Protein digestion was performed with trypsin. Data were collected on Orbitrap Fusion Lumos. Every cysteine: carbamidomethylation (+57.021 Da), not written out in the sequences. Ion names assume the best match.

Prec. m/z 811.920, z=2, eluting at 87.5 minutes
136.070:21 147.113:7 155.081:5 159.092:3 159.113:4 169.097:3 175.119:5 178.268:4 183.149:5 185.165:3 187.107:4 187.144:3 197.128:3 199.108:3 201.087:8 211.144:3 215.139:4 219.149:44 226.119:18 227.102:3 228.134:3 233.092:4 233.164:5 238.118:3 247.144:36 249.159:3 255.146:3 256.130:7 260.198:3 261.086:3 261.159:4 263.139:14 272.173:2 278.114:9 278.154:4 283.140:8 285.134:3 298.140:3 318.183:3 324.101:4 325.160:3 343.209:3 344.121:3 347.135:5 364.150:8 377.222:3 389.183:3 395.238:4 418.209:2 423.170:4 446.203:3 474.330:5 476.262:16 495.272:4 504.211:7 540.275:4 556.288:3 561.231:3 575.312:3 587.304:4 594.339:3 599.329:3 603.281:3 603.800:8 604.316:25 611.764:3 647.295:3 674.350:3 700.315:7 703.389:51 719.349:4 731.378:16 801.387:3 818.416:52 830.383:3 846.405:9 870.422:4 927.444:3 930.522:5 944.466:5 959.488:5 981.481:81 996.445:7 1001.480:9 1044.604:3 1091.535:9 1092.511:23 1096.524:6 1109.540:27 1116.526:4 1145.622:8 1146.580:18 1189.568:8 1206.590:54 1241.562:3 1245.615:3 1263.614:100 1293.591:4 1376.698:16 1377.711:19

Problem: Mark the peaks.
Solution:
ion	m/z
y(2) +PF	263.139
y(4) +GR	476.262
y(5) +Q	604.316
y(6) +V	703.389
y(7) +D	818.416
y(8) +Y	981.481
y(9) +Q	1109.540
y(10) +P	1206.590
y(10)(2+)	603.800
y(11) +G	1263.614
y(12) +L	1376.698
b(2) +VF	247.144
y(7)-NH3	801.387
y(9)-H2O	1091.535
y(9)-NH3	1092.511
y(10)-NH3	1189.568
a(2)	219.149
int. GP	155.081
int. PQ	226.119
int. VQ	228.134
int. FL-CO	233.164
int. FL	261.159
int. GPQ	283.140
int. FLG	318.183
int. PQY	389.183
int. GPQY	446.203
int. PQYD	504.211
int. PQYDV	603.281
y(12) iso1	1377.711

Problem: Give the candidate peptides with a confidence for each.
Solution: VFLGPQYDVQGRPF
Assignment confidence: 99%